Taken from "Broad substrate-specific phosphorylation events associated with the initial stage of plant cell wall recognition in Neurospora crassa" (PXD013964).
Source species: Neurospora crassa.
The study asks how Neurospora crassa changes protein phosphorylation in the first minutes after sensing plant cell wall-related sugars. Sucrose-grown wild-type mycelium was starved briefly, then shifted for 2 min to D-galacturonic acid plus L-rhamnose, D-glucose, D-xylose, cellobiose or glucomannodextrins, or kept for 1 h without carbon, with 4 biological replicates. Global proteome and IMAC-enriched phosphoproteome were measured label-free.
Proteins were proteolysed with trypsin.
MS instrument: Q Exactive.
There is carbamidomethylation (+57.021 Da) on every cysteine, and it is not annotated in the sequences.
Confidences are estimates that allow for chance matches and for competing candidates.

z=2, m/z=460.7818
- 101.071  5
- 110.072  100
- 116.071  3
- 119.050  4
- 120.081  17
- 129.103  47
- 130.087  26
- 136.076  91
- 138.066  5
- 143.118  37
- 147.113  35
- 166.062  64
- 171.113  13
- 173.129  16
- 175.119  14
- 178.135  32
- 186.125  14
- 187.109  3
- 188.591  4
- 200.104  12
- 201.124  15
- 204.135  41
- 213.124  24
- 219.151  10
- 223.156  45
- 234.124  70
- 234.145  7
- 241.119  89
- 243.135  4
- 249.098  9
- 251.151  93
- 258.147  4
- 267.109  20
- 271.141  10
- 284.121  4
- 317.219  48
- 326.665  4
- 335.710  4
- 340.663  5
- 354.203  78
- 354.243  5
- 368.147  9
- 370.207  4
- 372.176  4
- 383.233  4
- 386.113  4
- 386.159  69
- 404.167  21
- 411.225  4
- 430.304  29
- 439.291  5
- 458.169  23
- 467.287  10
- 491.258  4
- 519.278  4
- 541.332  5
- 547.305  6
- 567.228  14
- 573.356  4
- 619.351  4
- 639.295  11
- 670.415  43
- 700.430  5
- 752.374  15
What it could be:
1. LHPE(+14.02)LLGK	highly likely
Elemental formula: C43H73N11O11; Theoretical neutral mass: 919.5491 Da; Precursor error: -0.1 ppm; Matched intensity: 44%; Backbone bonds with an ion: 6 of 7; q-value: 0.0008; Species: Neurospora crassa
Peak assignments:
110.072  immonium H
129.103  y1-H2O
130.087  y1-NH3
147.113  y1
186.125  y2-H2O
187.109  y2-NH3
204.135  y2
223.156  a2
251.151  b2
317.219  y3
335.710  y6++
354.203  int PE(+14.02)L
430.304  y4
467.287  int PE(+14.02)LL
491.258  b4
573.356  y5
670.415  y6